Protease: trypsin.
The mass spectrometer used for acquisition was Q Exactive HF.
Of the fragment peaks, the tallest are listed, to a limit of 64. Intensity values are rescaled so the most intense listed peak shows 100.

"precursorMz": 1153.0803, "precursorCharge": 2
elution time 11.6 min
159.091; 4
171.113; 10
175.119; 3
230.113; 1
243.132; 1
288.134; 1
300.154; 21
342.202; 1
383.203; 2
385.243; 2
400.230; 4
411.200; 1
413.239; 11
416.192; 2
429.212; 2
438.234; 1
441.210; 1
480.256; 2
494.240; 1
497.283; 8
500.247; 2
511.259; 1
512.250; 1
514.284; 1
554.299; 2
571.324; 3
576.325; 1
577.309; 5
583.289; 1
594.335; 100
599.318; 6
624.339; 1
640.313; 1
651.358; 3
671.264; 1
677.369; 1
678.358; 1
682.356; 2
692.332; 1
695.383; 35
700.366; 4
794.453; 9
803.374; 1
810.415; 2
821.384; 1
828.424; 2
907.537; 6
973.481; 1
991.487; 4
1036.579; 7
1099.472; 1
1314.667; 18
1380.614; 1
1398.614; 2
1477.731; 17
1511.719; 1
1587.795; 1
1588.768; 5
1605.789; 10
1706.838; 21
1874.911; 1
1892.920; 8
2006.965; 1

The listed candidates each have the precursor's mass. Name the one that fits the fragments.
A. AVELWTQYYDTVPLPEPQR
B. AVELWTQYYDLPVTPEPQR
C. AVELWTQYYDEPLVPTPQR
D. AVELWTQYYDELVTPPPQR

Answer: D
Series b and y, matched ions: 15 for A, 15 for B, 17 for C and 21 for D.

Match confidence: 0.99
Fragment assignments:
mz,ion
594.335,y5
695.383,y6
300.154,b3
1706.838,y14
1314.667,y11
1477.731,y12
413.239,b4
171.113,b2
1605.789,y13
794.453,y7
497.283,y4
1892.920,y15
1036.579,y9
599.318,b5
907.537,y8
577.309,y5-NH3
1588.768,y13-NH3
991.487,b8
400.230,y3
159.091,imm(W)
700.366,b6
571.324,a5
175.119,y1
385.243,a4
810.415,b7-H2O
828.424,b7
383.203,y3-NH3
1398.614,b11
682.356,b6-H2O
480.256,y4-NH3
429.212,int ELW
416.192,int WTQ
243.132,int EL
973.481,b8-H2O
342.202,int VEL
678.358,y6-NH3
288.134,int WT
411.200,int ELW-H2O
230.113,int TQ
1380.614,b11-H2O
1874.911,y15-H2O
677.369,y6-H2O